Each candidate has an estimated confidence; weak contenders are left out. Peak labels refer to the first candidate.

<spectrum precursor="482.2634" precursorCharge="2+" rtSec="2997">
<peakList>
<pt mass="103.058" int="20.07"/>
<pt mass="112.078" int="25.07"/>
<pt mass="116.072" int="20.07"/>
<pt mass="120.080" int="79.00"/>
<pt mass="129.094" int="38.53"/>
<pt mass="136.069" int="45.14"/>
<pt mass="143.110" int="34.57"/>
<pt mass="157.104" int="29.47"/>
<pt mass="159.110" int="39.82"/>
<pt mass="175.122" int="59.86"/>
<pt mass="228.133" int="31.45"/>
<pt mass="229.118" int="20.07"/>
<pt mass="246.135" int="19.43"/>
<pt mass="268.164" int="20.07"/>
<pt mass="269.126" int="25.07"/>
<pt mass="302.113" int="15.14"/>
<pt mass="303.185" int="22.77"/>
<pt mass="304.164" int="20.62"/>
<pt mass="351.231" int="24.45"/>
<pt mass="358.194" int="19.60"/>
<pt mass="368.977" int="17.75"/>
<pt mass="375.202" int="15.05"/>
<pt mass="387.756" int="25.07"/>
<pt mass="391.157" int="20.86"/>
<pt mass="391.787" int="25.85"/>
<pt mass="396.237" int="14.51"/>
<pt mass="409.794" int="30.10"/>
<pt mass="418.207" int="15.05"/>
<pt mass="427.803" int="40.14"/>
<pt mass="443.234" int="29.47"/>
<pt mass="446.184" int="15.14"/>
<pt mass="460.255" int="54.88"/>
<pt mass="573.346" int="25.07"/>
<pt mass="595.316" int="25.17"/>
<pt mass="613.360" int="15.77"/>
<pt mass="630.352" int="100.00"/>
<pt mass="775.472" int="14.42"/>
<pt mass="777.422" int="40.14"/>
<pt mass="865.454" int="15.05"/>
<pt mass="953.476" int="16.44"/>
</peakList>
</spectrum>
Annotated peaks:
| m/z | ion |
|---|---|
| 175.122 | y1 |
| 304.164 | y2 |
| 460.255 | y4 |
| 573.346 | y5 |
| 630.352 | y6 |
| 777.422 | y7 |
| 443.234 | y4-17 |
| 159.110 | a2 |
| 120.080 | Imm-F |
Putative peptide: VSFGIGVER
Probability correct: 99%
Calculated monoisotopic mass: 962.5185 Da | Precursor error: -6.5 ppm | Share of listed intensity explained: 38% | Bond coverage: 6 of 8 | Source protein: Large ribosomal subunit protein bL19 (rplS, Q8NNZ0) | Protein's organism: Corynebacterium glutamicum | Measured neutral mass: 962.512 Da | Residues the ladder does not order: V1-S2, G6-V7

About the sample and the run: The sample was prepared from Corynebacterium glutamicum ATCC 13032. The sample: strain: ATCC 13032; genotype: wild type; material: cells; medium: glucose minimal medium; time: late exponential phase; treatment: regular iron; dose: 36 µM iron. Enzyme used for proteolysis: trypsin. The instrument was TripleTOF 6600.